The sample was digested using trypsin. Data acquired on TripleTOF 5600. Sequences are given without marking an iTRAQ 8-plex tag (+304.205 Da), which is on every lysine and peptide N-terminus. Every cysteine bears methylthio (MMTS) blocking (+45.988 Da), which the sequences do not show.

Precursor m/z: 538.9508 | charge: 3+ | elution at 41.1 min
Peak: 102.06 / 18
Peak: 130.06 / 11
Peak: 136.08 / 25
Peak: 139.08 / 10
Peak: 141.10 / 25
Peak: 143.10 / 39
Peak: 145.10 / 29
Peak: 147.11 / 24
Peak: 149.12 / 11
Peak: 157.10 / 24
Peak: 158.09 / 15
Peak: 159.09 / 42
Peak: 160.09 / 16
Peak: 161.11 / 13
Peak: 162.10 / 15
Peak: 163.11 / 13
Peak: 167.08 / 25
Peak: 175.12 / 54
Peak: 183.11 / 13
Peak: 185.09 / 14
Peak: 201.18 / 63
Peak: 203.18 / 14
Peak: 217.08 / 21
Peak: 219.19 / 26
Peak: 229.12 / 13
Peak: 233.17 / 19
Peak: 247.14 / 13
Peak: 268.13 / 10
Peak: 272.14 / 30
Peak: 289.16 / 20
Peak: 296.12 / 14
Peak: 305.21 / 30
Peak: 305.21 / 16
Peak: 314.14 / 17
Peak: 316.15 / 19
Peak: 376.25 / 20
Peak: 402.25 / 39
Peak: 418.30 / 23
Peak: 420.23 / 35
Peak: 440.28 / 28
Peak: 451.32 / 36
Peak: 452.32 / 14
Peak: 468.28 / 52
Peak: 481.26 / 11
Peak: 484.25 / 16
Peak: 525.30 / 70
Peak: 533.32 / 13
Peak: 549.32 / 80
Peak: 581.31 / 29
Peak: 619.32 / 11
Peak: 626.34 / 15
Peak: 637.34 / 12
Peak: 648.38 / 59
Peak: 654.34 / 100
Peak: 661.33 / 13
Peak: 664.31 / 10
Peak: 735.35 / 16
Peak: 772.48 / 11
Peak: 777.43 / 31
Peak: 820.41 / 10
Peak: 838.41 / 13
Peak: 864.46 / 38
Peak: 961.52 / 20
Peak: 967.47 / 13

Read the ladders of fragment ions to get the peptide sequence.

Since the precursor at m/z 538.9508 has charge 3+, its neutral mass is 1613.831 Da.

y series | from C-terminus | start H2O + H+ (19.018):
y1 175.12: +156.10 = R
y2 289.16: +114.04 = N
y3 402.25: +113.09 = L/I
y4 549.32: +147.07 = F
y5 648.38: +99.06 = V
y6 777.43: +129.05 = E
y7 864.46: +87.03 = S
y8 961.52: +97.06 = P
Remainder from the last y ion to MH+: 653.32 = a gap that this step does not resolve

b ions: N-terminus first, starting mass one proton (1.007):
b1 468.28: +467.27 = Y with the terminal +304.21
b2 525.30: +57.02 = G
b3 654.34: +129.04 = E
b5 838.41: +184.07 = maybe P + S; order not shown
b6 967.47: +129.06 = E

Calculated mass 1613.836 Da; matched peptide YGEPSEVFINR. The mass differences alone cannot distinguish L from I.

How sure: 0.99
Peak assignments: 654.34 b3, 549.32 y4, 525.30 b2, 648.38 y5, 175.12 y1, 468.28 b1, 402.25 y3, 864.46 y7, 777.43 y6, 272.14 y2-NH3, 440.28 a1, 167.08 int PS-H2O, 136.08 immonium Y, 157.10 int PS-CO, 217.08 int SE, 289.16 y2, 961.52 y8, 316.15 int SEV, 102.06 immonium E, 314.14 int EPS, 305.21 tag ion, 158.09 y1-NH3, 626.34 a3, 296.12 int EPS-H2O, 185.09 int PS, 838.41 b5, 229.12 int EV, 247.14 int VF, 967.47 b6, 481.26 y8^2, 820.41 b5-H2O